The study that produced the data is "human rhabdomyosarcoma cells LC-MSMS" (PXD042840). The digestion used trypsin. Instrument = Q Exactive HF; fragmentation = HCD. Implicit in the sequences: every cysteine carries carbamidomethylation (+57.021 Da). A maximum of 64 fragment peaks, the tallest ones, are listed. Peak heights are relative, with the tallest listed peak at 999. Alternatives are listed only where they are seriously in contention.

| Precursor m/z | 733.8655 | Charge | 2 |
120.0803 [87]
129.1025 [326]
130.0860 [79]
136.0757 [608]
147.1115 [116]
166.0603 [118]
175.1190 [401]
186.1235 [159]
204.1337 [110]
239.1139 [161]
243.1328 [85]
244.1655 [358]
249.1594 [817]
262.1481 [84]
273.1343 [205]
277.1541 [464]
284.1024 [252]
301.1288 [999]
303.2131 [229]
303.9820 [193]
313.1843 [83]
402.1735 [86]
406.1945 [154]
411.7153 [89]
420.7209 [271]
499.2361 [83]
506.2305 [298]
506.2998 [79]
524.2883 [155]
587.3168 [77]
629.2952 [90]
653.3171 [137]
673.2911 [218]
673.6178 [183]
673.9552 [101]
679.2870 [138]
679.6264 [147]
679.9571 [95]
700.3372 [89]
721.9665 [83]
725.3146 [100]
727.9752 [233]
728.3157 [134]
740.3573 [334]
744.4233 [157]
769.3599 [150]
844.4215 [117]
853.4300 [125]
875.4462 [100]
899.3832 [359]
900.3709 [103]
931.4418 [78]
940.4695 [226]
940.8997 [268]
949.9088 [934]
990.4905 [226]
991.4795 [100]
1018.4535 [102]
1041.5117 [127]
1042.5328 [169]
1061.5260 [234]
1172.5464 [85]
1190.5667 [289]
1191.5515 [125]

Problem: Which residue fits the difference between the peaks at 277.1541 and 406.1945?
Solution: The gap comes to 129.0404. The residue that fits is glutamate (E), residue mass 129.0426.

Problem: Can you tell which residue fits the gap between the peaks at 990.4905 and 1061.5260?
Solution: The residue mass of alanine (A) is 71.0371, which matches the gap of 71.0355.

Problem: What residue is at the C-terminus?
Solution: Lysine [K].

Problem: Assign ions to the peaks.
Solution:
y1	147.11
y2	244.17
y7	744.42
y9	990.49
y10	1061.53
y11	1190.57
b2	277.15
b3	406.19
y1-H2O	129.10
y1-NH3	130.09
y6-H2O++	313.18
a2	249.16
imm. Y	136.08

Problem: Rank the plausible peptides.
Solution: YLEAN[Deamidated]MTQSALPK
Confidence: 95%

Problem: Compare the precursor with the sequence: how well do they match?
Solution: Using the theoretical m/z of 733.8634, one obtains an error of +2.8 ppm.